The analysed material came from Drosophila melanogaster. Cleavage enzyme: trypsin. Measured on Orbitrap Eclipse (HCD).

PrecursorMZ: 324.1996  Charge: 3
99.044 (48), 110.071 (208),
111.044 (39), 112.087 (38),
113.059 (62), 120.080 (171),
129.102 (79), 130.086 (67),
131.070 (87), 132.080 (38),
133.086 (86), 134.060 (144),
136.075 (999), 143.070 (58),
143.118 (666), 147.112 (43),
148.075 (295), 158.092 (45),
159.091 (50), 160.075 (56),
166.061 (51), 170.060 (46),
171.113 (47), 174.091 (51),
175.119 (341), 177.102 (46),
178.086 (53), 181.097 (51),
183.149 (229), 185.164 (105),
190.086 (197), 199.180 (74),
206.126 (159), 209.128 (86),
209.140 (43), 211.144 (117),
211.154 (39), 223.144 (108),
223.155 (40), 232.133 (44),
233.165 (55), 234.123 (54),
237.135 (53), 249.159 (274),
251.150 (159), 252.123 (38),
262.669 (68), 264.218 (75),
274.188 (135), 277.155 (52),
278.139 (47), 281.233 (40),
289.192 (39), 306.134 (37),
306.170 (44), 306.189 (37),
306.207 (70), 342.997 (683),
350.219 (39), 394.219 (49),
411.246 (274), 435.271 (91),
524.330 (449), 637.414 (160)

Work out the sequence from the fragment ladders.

Charge 3+ and m/z 324.1996 put the neutral mass of the precursor at 969.577 Da.

y ions: C-terminus first, starting mass water plus a proton (19.018):
y1 175.119: +156.101 = R
y2 274.188: +99.069 = V
y3 411.246: +137.058 = H
y4 524.330: +113.084 = L/I
y5 637.414: +113.084 = L/I
Intact peptide (MH+) less the final y ion: 333.17 = residues not identified by this step

What the steps support is <333.17>LLHVR; they leave the rest open. L stands for leucine or isoleucine, which have the same mass.

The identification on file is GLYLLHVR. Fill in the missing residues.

333.17 Da is GLY, whose residues add up to 333.169.
Calculated mass 969.576 Da; observed 969.577 Da.

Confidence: almost certain
Peaks accounted for: 136.08 Imm-Y | 143.12 a2 | 524.33 y4 | 175.12 y1 | 411.25 y3 | 249.16 internal LY-28 | 110.07 Imm-H | 637.41 y5 | 251.15 internal LH | 206.13 y3^2 | 274.19 y2 | 262.67 y4^2 | 237.14 internal HV | 277.16 internal LY | 394.22 y3-17 | 171.11 b2 | 158.09 y1-17 | 209.14 internal HV-28 | 223.16 internal LH-28 | 350.22 internal LHV | 112.09 Imm-R-17